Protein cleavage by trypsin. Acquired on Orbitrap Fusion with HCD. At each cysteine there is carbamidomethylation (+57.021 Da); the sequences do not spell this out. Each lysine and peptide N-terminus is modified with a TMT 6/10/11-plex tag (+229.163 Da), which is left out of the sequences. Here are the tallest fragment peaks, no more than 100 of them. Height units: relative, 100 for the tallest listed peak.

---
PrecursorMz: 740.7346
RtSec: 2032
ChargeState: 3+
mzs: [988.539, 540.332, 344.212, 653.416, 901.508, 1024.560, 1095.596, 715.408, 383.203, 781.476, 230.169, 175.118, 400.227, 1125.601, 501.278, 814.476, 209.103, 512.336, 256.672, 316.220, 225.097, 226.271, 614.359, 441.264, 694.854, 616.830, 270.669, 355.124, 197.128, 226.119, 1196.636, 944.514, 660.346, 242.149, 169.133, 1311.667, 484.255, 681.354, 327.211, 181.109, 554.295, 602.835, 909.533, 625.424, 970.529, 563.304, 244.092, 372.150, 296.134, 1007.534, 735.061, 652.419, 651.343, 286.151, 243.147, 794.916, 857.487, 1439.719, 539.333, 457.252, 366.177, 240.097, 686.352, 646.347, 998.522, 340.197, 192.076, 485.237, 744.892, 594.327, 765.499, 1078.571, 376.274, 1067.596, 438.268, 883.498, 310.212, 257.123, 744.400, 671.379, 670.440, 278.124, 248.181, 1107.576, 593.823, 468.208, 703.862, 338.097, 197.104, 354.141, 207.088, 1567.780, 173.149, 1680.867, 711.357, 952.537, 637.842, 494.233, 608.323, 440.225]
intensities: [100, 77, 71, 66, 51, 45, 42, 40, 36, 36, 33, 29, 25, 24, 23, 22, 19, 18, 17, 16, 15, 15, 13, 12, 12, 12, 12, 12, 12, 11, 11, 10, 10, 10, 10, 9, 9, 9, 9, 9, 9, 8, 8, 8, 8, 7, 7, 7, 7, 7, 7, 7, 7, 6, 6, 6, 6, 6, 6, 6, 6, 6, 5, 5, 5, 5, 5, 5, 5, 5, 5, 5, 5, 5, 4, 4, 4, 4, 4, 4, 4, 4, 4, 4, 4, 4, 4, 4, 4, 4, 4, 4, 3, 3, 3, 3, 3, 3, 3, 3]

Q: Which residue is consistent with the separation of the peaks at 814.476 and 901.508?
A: With a residue mass of 87.032, serine (S) matches the gap of 87.032.

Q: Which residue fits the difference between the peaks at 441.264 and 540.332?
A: The match is valine (V): gap 99.068, residue mass 99.068.

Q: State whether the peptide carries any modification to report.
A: No.

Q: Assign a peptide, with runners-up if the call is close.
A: NPVLQQDAHSSVTITPQR
Confidence: near certain

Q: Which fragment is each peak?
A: 175.118 = y(1); 400.227 = y(3); 501.278 = y(4); 614.359 = y(5); 715.408 = y(6); 814.476 = y(7); 901.508 = y(8); 988.539 = y(9); 1125.601 = y(10); 563.304 = y(10)++; 1196.636 = y(11); 1311.667 = y(12); 1439.719 = y(13); 1567.780 = y(14); 1680.867 = y(15); 344.212 = b(1); 441.264 = b(2); 540.332 = b(3); 653.416 = b(4); 781.476 = b(5); 909.533 = b(6); 1024.560 = b(7); 1095.596 = b(8); 616.830 = b(9)++; 660.346 = b(10)++; 703.862 = b(11)++; 286.151 = y(2)-NH3; 383.203 = y(3)-NH3; 484.255 = y(4)-NH3; 883.498 = y(8)-H2O; 970.529 = y(9)-H2O; 554.295 = y(10)-H2O++; 711.357 = y(13)-H2O++; 1007.534 = b(7)-NH3; 1078.571 = b(8)-NH3; 608.323 = b(9)-NH3++; 651.343 = b(10)-H2O++; 694.854 = b(11)-H2O++; 794.916 = b(13)-H2O++; 316.220 = a(1); 512.336 = a(3); 625.424 = a(4); 1067.596 = a(8); 735.061 = p-NH3+++; 169.133 = internal PV-CO; 181.109 = internal AH-CO; 197.104 = internal HS-CO; 197.128 = internal PV; 207.088 = internal HS-H2O; 209.103 = internal AH; 225.097 = internal HS; 226.119 = internal PQ; 242.149 = internal LQ; 244.092 = internal QD; 257.123 = internal QQ; 278.124 = internal AHS-H2O; 296.134 = internal AHS; 310.212 = internal PVL; 372.150 = internal QQD; 438.268 = internal PVLQ; 485.237 = internal LQQD; 681.354 = internal PVLQQD; 230.169 = cleaved tag